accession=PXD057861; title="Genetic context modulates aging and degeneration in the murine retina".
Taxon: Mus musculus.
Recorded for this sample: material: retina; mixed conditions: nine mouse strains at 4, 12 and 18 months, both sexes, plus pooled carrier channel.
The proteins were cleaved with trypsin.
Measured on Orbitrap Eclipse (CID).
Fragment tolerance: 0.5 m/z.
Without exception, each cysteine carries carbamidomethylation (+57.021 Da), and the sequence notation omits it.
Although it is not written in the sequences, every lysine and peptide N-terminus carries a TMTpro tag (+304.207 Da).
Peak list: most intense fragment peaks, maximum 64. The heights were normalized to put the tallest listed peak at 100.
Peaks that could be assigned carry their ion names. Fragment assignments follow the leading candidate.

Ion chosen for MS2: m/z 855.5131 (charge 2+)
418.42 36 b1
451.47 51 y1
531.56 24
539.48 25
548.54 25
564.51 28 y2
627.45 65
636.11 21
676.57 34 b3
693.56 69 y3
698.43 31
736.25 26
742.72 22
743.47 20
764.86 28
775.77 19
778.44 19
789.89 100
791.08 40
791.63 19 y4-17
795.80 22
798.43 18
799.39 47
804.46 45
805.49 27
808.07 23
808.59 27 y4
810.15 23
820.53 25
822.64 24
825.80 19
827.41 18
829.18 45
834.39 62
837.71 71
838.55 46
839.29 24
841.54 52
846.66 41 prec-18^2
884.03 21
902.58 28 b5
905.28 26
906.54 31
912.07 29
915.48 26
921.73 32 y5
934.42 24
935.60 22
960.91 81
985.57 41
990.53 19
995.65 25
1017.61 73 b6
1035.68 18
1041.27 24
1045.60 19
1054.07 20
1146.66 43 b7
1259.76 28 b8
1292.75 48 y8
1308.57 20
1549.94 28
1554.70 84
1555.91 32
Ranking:
- IEEIIDELK (near certain)
Modified residues: only the fixed ones
Formula: C65[13C]14H134N12[15N]4O24
Calculated monoisotopic mass: 1709.0108 Da
Cleavages seen: 7 of 8
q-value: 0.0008
Peptide ends: one end was not made by the enzyme
Stretches of unproven order: none